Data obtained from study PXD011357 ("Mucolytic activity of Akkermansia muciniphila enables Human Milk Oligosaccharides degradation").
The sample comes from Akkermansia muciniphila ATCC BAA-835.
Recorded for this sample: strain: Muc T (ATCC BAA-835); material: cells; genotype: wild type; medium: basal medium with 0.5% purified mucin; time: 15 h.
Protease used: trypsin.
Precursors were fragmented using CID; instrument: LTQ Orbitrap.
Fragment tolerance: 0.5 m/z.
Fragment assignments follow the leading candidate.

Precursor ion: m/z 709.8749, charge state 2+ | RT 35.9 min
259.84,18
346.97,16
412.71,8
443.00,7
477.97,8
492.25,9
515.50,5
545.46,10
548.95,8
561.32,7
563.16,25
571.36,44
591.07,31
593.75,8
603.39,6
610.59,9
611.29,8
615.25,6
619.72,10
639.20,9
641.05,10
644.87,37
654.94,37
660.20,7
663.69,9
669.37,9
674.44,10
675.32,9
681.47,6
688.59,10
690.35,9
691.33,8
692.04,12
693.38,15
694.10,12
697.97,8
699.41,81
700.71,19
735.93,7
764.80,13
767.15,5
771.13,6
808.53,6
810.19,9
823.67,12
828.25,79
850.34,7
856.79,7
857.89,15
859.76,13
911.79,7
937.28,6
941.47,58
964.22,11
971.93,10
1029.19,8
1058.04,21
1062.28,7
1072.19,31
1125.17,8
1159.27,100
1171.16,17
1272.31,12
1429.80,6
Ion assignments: 699.41 (y6); 828.25 (y7 +E); 941.47 (y8 +L); 1072.19 (y9 +M); 1159.27 (y10 +S); 660.20 (y11++ +C[+57.0215]); 259.84 (b2 +VC[+57.0215]); 346.97 (b3 +S); 477.97 (b4 +M); 591.07 (b5 +L); 1058.04 (b9); 1171.16 (b10 +I); 1272.31 (b11 +T); 810.19 (y7-H2O); 571.36 (y10-H2O++); 563.16 (a5); 692.04 (a6); 700.71 (precursor-H2O++)
Ranked matches:
1. VC[+57.0215]SMLEPLQITK: 0.99
PTMs: carbamidomethylation on C2
Calculated mass: 1417.7309 Da
Precursor error: +3.1 ppm
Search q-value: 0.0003
Precursor neutral mass: 1417.735 Da
Residues whose order the peaks leave open: P7-Q9